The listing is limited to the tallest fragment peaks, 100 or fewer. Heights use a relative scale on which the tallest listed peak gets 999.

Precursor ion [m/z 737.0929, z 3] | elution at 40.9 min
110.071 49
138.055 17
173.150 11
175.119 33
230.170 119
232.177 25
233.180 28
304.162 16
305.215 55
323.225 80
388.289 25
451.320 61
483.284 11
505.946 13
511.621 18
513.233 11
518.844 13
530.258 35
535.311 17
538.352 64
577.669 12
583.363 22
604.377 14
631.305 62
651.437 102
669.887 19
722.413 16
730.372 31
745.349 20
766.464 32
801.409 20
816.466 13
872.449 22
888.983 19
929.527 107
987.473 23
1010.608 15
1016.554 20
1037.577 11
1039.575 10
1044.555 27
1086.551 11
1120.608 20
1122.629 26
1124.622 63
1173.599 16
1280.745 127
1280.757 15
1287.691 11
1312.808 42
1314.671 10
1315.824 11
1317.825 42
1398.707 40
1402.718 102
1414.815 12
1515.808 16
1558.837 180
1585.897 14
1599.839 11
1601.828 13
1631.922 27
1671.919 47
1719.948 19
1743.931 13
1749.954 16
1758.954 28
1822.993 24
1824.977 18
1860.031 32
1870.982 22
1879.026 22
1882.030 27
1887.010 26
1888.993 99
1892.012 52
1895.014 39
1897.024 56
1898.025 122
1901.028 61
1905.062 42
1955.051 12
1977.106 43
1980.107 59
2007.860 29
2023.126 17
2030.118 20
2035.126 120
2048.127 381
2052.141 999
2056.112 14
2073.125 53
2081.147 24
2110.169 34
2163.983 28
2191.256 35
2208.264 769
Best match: K(+304.21)GNK(+304.21)EDYDLSK(+304.21)
Confidence: 85%
Close rivals: (+304.21)-KGNK(+304.21)EDYDLSK(+304.21) 10%
Modified residues: a TMTpro tag on K1, a TMTpro tag on K4 and a TMTpro tag on K11
Formula: C79[13C]21H164N18[15N]6O30
Error: -0.1 ppm
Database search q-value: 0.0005
Source protein: Secretogranin-3 (Scg3, P47868)
Location: 428-438
Taxon: Rattus norvegicus
Precursor neutral mass: 2208.257 Da
Residues the ladder does not order: none
Ion assignments for the first candidate: 451.320 y1, 538.352 y2, 651.437 y3, 766.464 y4, 929.527 y5, 1044.555 y6, 1173.599 y7, 1719.948 y9, 888.983 y10²⁺, 604.377 b3, 518.844 b4²⁺, 583.363 b5²⁺, 1280.745 b6, 722.413 b7²⁺, 1558.837 b8, 1671.919 b9, 1758.954 b10, 305.215 cleaved tag

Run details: Organism(s): Rattus norvegicus. Experimental condition: material: hippocampus; time: young adult (8 weeks old at start); tmt mix: ethanol gavage and water gavage rats; fraction: 2. Cleaved with trypsin. What were the spectra measured on? Q Exactive HF.